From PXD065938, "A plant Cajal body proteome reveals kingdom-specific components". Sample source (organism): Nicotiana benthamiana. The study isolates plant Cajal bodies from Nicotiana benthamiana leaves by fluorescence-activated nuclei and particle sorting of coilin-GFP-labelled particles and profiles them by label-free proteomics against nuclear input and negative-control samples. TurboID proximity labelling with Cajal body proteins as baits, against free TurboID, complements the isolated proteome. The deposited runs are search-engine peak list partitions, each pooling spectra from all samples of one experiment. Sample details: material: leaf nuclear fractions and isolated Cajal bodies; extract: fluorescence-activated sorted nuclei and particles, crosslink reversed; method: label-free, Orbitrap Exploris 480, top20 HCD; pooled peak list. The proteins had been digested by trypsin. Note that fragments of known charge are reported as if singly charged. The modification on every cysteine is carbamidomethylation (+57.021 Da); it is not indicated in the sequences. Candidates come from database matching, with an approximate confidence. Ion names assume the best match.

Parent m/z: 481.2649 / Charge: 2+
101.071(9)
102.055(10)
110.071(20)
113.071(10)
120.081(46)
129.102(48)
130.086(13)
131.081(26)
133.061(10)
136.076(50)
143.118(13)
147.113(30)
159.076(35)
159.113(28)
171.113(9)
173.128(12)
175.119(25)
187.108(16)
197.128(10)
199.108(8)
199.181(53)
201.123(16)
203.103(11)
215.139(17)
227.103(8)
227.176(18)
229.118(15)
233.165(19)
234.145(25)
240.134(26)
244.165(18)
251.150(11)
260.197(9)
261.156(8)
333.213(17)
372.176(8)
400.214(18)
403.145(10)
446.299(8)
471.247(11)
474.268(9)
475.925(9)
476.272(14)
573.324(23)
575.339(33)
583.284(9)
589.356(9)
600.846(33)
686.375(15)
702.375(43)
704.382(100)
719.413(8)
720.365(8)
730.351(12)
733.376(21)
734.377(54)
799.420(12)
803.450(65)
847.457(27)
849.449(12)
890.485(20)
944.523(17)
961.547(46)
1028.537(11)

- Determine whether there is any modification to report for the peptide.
  Modifications to report: none.

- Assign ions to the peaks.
  147.113 -> y1; 234.145 -> y2; 333.213 -> y3; 446.299 -> y4; 575.339 -> y5; 704.382 -> y6; 803.450 -> y7; 890.485 -> y8; 159.076 -> b2; 129.102 -> y1-H2O; 130.086 -> y1-NH3; 215.139 -> y4-NH3^2; 686.375 -> y6-H2O; 240.134 -> b3-H2O; 131.081 -> a2; 372.176 -> int EEI; 471.247 -> int VEEI; 102.055 -> imm. E

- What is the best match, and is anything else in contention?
  ASVEEIVSK
Match probability: 0.99

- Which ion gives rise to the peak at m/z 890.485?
  The annotation at m/z 890.485 is y8, which stands for the last 8 residues (SVEEIVSK), charge 1+.

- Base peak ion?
  m/z 704.382 is y6: the last 6 residues (EEIVSK), charge 1+.

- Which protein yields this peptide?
  THO complex subunit 5B (LOC104240433, A0A1U7Y466, Nicotiana sylvestris), residues 30 to 38; number of other genes with the same peptide: 2.